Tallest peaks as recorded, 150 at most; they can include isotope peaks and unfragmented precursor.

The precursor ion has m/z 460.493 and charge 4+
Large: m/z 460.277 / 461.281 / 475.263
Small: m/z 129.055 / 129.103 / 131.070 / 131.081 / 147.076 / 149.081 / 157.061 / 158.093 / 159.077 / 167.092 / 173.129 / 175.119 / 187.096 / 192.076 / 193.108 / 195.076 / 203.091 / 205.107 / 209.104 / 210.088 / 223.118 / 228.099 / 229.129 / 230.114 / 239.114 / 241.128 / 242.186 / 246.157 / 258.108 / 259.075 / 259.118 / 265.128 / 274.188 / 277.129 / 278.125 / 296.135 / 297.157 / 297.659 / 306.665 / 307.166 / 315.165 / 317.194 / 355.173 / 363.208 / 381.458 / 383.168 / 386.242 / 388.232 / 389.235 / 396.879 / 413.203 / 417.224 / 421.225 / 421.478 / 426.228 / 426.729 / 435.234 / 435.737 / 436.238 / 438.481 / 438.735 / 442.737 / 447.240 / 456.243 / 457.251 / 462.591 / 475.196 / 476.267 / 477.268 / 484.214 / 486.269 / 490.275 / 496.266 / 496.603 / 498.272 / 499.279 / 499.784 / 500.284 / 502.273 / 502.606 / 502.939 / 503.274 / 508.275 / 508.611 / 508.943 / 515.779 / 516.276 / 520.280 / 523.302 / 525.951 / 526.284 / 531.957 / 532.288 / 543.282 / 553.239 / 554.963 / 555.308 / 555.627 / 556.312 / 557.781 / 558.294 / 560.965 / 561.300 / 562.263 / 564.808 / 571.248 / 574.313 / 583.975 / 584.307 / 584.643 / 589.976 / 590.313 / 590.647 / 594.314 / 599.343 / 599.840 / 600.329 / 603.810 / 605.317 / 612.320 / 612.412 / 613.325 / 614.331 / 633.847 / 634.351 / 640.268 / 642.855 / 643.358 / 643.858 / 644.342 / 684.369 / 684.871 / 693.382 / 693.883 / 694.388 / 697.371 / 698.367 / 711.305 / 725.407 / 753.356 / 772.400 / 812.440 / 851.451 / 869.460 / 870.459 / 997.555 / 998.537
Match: ASSAHTSSLKGSIHSAAAR [very high, 99%]
Mods: none
Formula: C75H127N27O27
Monoisotopic mass: 1837.9395 Da
Explained intensity: 44%
Cleavages seen: 17 of 18
Protein match: RIKEN cDNA 4930407I10 gene (4930407I10Rik, D3Z5T8)
Position in protein: 1386-1404
Organism: Mus musculus
Precursor neutral mass: 1837.943 Da
Order not fixed by the main ion series: S8-L9
Annotation: 175.119: y1 +R, 246.157: y2 +A, 317.194: y3 +A, 388.232: y4 +A, 475.263: y5 +S, 612.320: y6 +H, 306.665: y6²⁺, 725.407: y7 +I, 363.208: y7²⁺, 812.440: y8 +S, 869.460: y9 +G, 435.234: y9²⁺, 997.555: y10 +K, 499.279: y10²⁺, 599.343: y12²⁺ +SL, 642.855: y13²⁺ +S, 693.382: y14²⁺ +T, 462.591: y14³⁺, 508.275: y15³⁺ +H, 531.957: y16³⁺ +A, 560.965: y17³⁺ +S, 589.976: y18³⁺ +S, 442.737: y18⁴⁺, 159.077: b2 +AS, 557.781: b12²⁺, 158.093: y1-NH3, 229.129: y2-NH3, 594.314: y6-H2O, 297.659: y6-H2O²⁺, 851.451: y9-H2O, 426.228: y9-H2O²⁺, 490.275: y10-H2O²⁺, 633.847: y13-H2O²⁺, 684.369: y14-H2O²⁺, 228.099: b3-H2O, 711.305: b8-H2O, 605.317: b13-H2O²⁺, 131.081: a2, 209.104: int AH, 230.114: int SAA, 239.114: int HT, 242.186: int LK, 278.125: int SAH-H2O, 296.135: int SAH, 383.168: int SSAH, 386.242: int SLKG, 307.166: y6²⁺+i, 389.235: y4+i, 426.729: y9-H2O²⁺+i, 435.737: y9²⁺+i, 436.238: y9²⁺+2i, 476.267: y5+i, 477.268: y5+2i, 499.784: y10²⁺+i, 500.284: y10²⁺+2i, 508.611: y15³⁺+i, 508.943: y15³⁺+2i, 532.288: y16³⁺+i, 561.300: y17³⁺+i, 590.313: y18³⁺+i, 590.647: y18³⁺+2i, 599.840: y12²⁺+i, 613.325: y6+i, 614.331: y6+2i, 634.351: y13-H2O²⁺+i, 643.358: y13²⁺+i, 643.858: y13²⁺+2i, 684.871: y14-H2O²⁺+i, 693.883: y14²⁺+i, 694.388: y14²⁺+2i, 870.459: y9+i

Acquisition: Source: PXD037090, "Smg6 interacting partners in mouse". Taxonomy: Mus musculus. The sample: material: testis lysate; treatment: immunoprecipitation with anti-SMG7. Protease: trypsin. The peptide ions were fragmented by HCD; the mass spectrometer was LTQ Orbitrap Elite.